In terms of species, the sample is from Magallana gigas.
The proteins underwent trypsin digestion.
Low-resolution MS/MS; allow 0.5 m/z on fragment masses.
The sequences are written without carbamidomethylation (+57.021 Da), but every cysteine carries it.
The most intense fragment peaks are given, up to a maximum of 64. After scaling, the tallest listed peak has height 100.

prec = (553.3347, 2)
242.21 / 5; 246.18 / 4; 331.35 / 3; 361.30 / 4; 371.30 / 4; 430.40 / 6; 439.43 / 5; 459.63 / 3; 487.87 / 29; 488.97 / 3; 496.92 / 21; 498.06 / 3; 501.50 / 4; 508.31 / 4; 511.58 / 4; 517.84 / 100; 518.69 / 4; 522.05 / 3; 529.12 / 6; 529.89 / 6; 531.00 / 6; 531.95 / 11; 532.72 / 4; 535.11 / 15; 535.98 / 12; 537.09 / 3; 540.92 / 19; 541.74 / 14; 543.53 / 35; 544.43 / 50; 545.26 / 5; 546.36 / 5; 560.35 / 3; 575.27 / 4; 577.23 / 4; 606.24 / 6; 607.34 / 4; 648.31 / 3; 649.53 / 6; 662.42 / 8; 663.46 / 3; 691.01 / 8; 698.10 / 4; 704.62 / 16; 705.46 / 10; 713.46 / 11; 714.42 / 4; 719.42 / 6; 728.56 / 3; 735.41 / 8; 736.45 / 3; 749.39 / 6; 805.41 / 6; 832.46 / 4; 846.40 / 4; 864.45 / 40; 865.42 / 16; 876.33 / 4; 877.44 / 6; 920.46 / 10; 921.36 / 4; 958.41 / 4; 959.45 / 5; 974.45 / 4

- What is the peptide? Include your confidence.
  LKEQVFTIK, firm, 99%

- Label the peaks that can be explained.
  361.30 (y(3)+ +TIK); 508.31 (y(4)+ +F); 735.41 (y(6)+ +QV); 864.45 (y(7)+ +E); 496.92 (y(8)++ +K); 371.30 (b(3)+ +LKE); 959.45 (b(8)+); 487.87 (y(8)-H2O++); 544.43 (precursor-H2O++); 736.45 (y(6)+ M+1); 865.42 (y(7)+ M+1)